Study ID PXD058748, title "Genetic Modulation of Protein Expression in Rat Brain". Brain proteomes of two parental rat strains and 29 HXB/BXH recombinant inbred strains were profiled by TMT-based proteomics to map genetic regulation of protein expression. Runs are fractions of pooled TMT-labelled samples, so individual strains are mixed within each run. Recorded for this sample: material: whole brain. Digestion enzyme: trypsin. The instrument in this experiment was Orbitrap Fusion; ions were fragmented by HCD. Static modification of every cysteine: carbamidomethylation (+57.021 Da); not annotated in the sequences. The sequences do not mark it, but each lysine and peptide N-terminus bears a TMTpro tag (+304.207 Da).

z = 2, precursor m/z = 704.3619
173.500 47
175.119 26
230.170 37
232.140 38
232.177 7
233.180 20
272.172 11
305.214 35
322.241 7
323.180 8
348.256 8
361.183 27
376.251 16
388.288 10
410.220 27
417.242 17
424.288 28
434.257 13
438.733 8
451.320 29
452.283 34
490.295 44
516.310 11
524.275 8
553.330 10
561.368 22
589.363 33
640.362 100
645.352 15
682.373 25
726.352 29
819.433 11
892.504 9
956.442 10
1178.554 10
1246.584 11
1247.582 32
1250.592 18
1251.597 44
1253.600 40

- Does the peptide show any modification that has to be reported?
  No, none.

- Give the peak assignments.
  y1 +R 175.119
y2 +G 232.140
y3 +E 361.183
y6 +HVE 726.352
y8 +TE 956.442
b1 +F 452.283
b2 +T 553.330
b3 +E 682.373
b4 +H 819.433
b4++ 410.220
b6++ +VE 524.275
a1 424.288
cleaved tag 305.214

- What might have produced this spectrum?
  1) FTEHVEEGR - 99%

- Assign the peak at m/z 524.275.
  The identity of the m/z 524.275 peak is b6++: the first 6 residues (FTEHVE), charge 2+.

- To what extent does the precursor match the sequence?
  Theory gives m/z 704.3630; the error is then -1.6 ppm.

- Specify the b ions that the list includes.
  b1, b2, b3, b4 and b6.

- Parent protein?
  Flavin-containing monooxygenase 1 (Fmo1, P36365), residues 43 to 51.